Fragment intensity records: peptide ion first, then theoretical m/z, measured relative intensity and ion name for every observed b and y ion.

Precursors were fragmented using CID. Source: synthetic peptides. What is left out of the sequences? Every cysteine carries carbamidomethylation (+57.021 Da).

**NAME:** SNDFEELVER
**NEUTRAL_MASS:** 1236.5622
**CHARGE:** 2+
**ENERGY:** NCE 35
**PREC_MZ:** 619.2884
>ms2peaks
• 175.119 — 2 <y1>;
• 202.082 — 15 <b2>;
• 304.162 — 57 <y2>;
• 317.109 — 39 <b3>;
• 387.703 — 1 <y6^2+>;
• 403.230 — 67 <y3>;
• 461.237 — 2 <y7^2+>;
• 464.178 — 23 <b4>;
• 516.314 — 57 <y4>;
• 518.751 — 5 <y8^2+>;
• 575.772 — 25 <y9^2+>;
• 593.220 — 49 <b5>;
• 645.357 — 80 <y5>;
• 722.263 — 16 <b6>;
• 774.399 — 100 <y6>;
• 835.347 — 25 <b7>;
• 921.468 — 57 <y7>;
• 934.415 — 28 <b8>;
• 1036.495 — 68 <y8>;
• 1063.458 — 15 <b9>

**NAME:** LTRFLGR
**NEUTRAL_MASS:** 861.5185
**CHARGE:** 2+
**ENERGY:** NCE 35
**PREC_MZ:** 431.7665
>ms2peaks
• 175.119 — 34 <y1>;
• 215.139 — 23 <b2>;
• 232.140 — 23 <y2>;
• 246.650 — 1 <y4^2+>;
• 259.658 — 1 <b4^2+>;
• 316.200 — 15 <b5^2+>;
• 324.701 — 22 <y5^2+>;
• 344.711 — 3 <b6^2+>;
• 345.224 — 29 <y3>;
• 371.240 — 31 <b3>;
• 375.224 — 27 <y6^2+>;
• 492.293 — 100 <y4>;
• 518.309 — 12 <b4>;
• 631.393 — 90 <b5>;
• 648.394 — 3 <y5>;
• 688.414 — 78 <b6>;
• 749.442 — 1 <y6>

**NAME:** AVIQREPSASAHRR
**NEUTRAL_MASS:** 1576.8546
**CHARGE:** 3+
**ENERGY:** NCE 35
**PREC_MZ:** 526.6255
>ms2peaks
• 171.113 — 4 <b2>;
• 175.119 — 13 <y1>;
• 234.643 — 4 <y3^2+>;
• 270.162 — 2 <y4^2+>;
• 284.197 — 2 <b3>;
• 313.678 — 4 <y5^2+>;
• 331.220 — 2 <y2>;
• 349.203 — 5 <b6^2+>;
• 392.712 — 2 <y7^2+>;
• 397.730 — 2 <b7^2+>;
• 412.255 — 2 <b4>;
• 441.239 — 100 <y8^2+>;
• 468.279 — 11 <y3>;
• 476.764 — 2 <b9^2+>;
• 505.760 — 17 <y9^2+>;
• 539.316 — 3 <y4>;
• 568.357 — 6 <b5>;
• 583.810 — 4 <y10^2+>;
• 624.328 — 3 <b12^2+>;
• 626.348 — 10 <y5>;
• 647.840 — 5 <y11^2+>;
• 697.385 — 76 <y6>;
• 702.379 — 60 <b13^2+>;
• 704.382 — 11 <y12^2+>;
• 881.470 — 3 <y8>;
• 952.521 — 4 <b9>;
• 1039.553 — 1 <b10>;
• 1110.590 — 3 <b11>;
• 1247.649 — 1 <b12>

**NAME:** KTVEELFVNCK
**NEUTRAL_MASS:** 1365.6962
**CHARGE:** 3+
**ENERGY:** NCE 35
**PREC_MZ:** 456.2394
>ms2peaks
• 211.097 — 2 <y3^2+>;
• 229.634 — 8 <b4^2+>;
• 230.150 — 2 <b2>;
• 260.631 — 24 <y4^2+>;
• 294.155 — 2 <b5^2+>;
• 307.143 — 2 <y2>;
• 329.218 — 2 <b3>;
• 334.165 — 86 <y5^2+>;
• 350.697 — 69 <b6^2+>;
• 390.707 — 20 <y6^2+>;
• 421.186 — 56 <y3>;
• 424.232 — 74 <b7^2+>;
• 473.766 — 34 <b8^2+>;
• 519.750 — 1 <y8^2+>;
• 520.255 — 100 <y4>;
• 530.787 — 2 <b9^2+>;
• 569.284 — 3 <y9^2+>;
• 587.304 — 42 <b5>;
• 610.803 — 2 <b10^2+>;
• 619.808 — 2 <y10^2+>;
• 667.323 — 49 <y5>;
• 700.388 — 88 <b6>;
• 780.407 — 2 <y6>;
• 847.456 — 22 <b7>

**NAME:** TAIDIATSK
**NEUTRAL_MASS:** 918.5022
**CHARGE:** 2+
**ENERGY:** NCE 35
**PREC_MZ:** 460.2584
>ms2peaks
• 173.092 — 33 <b2>;
• 234.145 — 2 <y2>;
• 286.176 — 10 <b3>;
• 335.193 — 7 <y3>;
• 374.216 — 19 <y7^2+>;
• 401.203 — 10 <b4>;
• 406.230 — 9 <y4>;
• 409.735 — 1 <y8^2+>;
• 514.287 — 4 <b5>;
• 519.314 — 9 <y5>;
• 585.324 — 3 <b6>;
• 634.341 — 47 <y6>;
• 686.372 — 1 <b7>;
• 747.425 — 100 <y7>;
• 818.462 — 3 <y8>

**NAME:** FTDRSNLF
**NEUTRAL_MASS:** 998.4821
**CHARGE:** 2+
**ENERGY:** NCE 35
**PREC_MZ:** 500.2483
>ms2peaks
• 166.086 — 41 <y1>;
• 249.123 — 8 <b2>;
• 279.170 — 11 <y2>;
• 318.677 — 3 <y5^2+>;
• 361.167 — 2 <b6^2+>;
• 364.150 — 3 <b3>;
• 393.213 — 1 <y3>;
• 417.709 — 53 <b7^2+>;
• 426.714 — 33 <y7^2+>;
• 480.245 — 7 <y4>;
• 520.251 — 7 <b4>;
• 607.283 — 4 <b5>;
• 636.346 — 4 <y5>;
• 721.326 — 20 <b6>;
• 751.373 — 20 <y6>;
• 834.410 — 100 <b7>;
• 852.421 — 4 <y7>

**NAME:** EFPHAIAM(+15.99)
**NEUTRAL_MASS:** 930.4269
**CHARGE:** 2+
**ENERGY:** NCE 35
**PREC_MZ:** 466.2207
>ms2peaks
• 166.053 — 79 <y1>;
• 237.090 — 100 <y2>;
• 277.118 — 12 <b2>;
• 328.165 — 16 <y6^2+>;
• 348.179 — 1 <b6^2+>;
• 350.174 — 3 <y3>;
• 383.698 — 4 <b7^2+>;
• 401.699 — 4 <y7^2+>;
• 421.212 — 8 <y4>;
• 511.230 — 3 <b4>;
• 558.270 — 3 <y5>;
• 582.267 — 3 <b5>;
• 655.323 — 42 <y6>;
• 695.351 — 30 <b6>;
• 766.388 — 29 <b7>

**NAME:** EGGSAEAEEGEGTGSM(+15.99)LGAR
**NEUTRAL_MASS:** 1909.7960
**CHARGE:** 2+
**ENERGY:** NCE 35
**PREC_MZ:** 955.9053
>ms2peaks
• 303.178 — 9 <y3>;
• 402.162 — 2 <b5>;
• 416.262 — 12 <y4>;
• 531.205 — 6 <b6>;
• 563.297 — 10 <y5>;
• 602.242 — 7 <b7>;
• 650.329 — 17 <y6>;
• 690.807 — 2 <y14^2+>;
• 707.350 — 55 <y7>;
• 731.284 — 12 <b8>;
• 755.328 — 4 <y15^2+>;
• 790.846 — 5 <y16^2+>;
• 808.398 — 24 <y8>;
• 834.362 — 3 <y17^2+>;
• 860.327 — 24 <b9>;
• 862.873 — 7 <y18^2+>;
• 865.420 — 99 <y9>;
• 891.384 — 4 <y19^2+>;
• 917.348 — 8 <b10>;
• 994.462 — 20 <y10>;
• 1046.391 — 29 <b11>;
• 1051.484 — 100 <y11>;
• 1103.412 — 7 <b12>;
• 1180.526 — 66 <y12>;
• 1204.460 — 14 <b13>;
• 1261.481 — 4 <b14>;
• 1309.569 — 51 <y13>;
• 1348.514 — 4 <b15>;
• 1380.606 — 47 <y14>;
• 1495.549 — 3 <b16>;
• 1509.649 — 15 <y15>;
• 1580.686 — 3 <y16>;
• 1608.633 — 8 <b17>;
• 1665.654 — 1 <b18>;
• 1736.692 — 6 <b19>